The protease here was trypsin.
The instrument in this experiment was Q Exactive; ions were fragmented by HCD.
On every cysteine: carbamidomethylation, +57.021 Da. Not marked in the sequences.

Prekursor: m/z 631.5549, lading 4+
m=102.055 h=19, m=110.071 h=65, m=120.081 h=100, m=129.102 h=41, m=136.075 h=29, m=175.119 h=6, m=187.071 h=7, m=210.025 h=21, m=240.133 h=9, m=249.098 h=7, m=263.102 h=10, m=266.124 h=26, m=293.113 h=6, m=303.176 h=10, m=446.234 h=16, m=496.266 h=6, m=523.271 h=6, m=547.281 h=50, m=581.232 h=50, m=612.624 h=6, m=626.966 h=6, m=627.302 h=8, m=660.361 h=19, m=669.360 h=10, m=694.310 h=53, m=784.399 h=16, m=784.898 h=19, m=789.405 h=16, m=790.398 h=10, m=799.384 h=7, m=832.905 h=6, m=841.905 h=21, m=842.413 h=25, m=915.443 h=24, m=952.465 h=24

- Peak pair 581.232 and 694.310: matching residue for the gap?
  For a gap of 113.078, the match is leucine or isoleucine (L/I), with residue mass 113.084.

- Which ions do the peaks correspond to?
  F immonium (120.081); H immonium (110.071); b6 (694.310); b5 (581.232); y4 (547.281); Y immonium (136.075); b2 (266.124); y13^2 13C (842.413); y7 (952.465); y14^2 (915.443); y13^2 (841.905); y5 (660.361); y12^2 13C (784.898); E immonium (102.055); y3 (446.234); y6 (789.405); y12^2 (784.399); y10^2 (669.360); y2 (303.176); int FD (263.102); precursor-NH3^4 (627.302); int EG (187.071); b2-NH3 (249.098); y13-H2O^2 (832.905); y12^3 (523.271); y1 (175.119); int YE (293.113)

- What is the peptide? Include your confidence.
  1) HQEGEIFDTEKEKYEITE(+14.02)QR - 0.90

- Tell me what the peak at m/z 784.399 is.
  The signal at m/z 784.399 corresponds to y12^2, namely the last 12 residues (TEKEKYEITEQR), charge 2+.

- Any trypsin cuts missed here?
  No cut occurred after K11 and K13, so the count is 2.